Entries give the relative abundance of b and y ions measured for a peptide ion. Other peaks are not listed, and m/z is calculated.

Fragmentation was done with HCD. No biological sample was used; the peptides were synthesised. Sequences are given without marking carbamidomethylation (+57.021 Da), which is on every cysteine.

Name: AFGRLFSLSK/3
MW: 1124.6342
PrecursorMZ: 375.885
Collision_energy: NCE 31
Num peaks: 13
147.113 46 y1
219.113 7 b2
234.145 70 y2
347.229 7 y3
432.235 4 b4
434.261 16 y4
454.272 100 y8(2+)
527.806 56 y9(2+)
545.319 2 b5
581.329 3 y5
692.388 2 b6
694.413 3 y6
907.536 1 y8

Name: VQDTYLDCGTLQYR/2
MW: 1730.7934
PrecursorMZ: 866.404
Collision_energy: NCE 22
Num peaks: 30
175.119 20 y1
228.134 87 b2
338.182 55 y2
343.161 41 b3
444.209 39 b4
449.216 1 y7(2+)
466.241 45 y3
579.325 23 y4
607.272 40 b5
644.803 3 y10(2+)
680.373 11 y5
695.327 3 y11(2+)
720.356 32 b6
737.394 38 y6
752.840 9 y12(2+)
816.870 24 y13(2+)
835.383 25 b7
897.425 50 y7
995.414 11 b8
1012.452 100 y8
1052.435 3 b9
1125.536 84 y9
1153.483 7 b10
1266.567 9 b11
1288.599 39 y10
1389.647 20 y11
1394.626 10 b12
1504.674 60 y12
1557.689 4 b13
1632.732 1 y13

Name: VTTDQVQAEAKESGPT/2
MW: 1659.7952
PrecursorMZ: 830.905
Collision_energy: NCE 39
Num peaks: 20
120.066 2 y1
201.123 49 b2
217.118 100 y2
274.140 21 y3
302.171 2 b3
361.172 8 y4
417.198 20 b4
445.217 1 y9(2+)
490.214 5 y5
545.257 30 b5
618.309 36 y6
644.325 6 b6
689.346 28 y7
772.384 2 b7
818.389 11 y8
843.421 5 b8
889.426 13 y9
1017.485 5 y10
1116.553 4 y11
1244.612 1 y12

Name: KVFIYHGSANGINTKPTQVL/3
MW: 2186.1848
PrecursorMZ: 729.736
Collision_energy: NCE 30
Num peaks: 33
132.102 50 y1
228.171 19 b2
231.170 39 y2
375.239 8 b3
394.726 11 b6(2+)
423.237 12 b7(2+)
466.753 15 b8(2+)
488.323 11 b4
557.329 66 y5
559.293 26 b10(2+)
587.804 100 b11(2+)
644.346 30 b12(2+)
651.386 27 b5
685.424 16 y6
701.367 32 b13(2+)
751.891 17 b14(2+)
768.910 13 y15(2+)
786.472 19 y7
788.445 35 b6
815.939 17 b15(2+)
850.442 12 y16(2+)
900.515 62 y8
906.984 11 y17(2+)
914.989 14 b17(2+)
979.018 33 b18(2+)
980.518 34 y18(2+)
1003.536 10 b9
1028.552 17 b19(2+)
1030.052 16 y19(2+)
1070.620 8 y10
1117.579 13 b10
1174.600 31 b11
1287.684 17 b12

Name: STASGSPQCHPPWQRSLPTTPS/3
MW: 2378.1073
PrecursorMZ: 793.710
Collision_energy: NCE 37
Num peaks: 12
189.087 27 b2
203.103 100 y2
260.124 6 b3
304.150 12 y3
502.251 9 y5
683.859 11 y12(2+)
939.439 3 b17(2+)
944.960 10 y16(2+)
1013.411 9 b10
1016.987 3 y18(2+)
1269.659 12 y11
1366.711 40 y12

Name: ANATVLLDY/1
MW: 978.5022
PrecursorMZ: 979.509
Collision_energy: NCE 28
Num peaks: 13
182.081 5 y1
186.087 24 b2
257.124 33 b3
297.108 35 y2
358.172 51 b4
410.192 15 y3
457.241 92 b5
523.276 24 y4
570.325 100 b6
622.345 11 y5
683.409 38 b7
723.392 2 y6
798.436 15 b8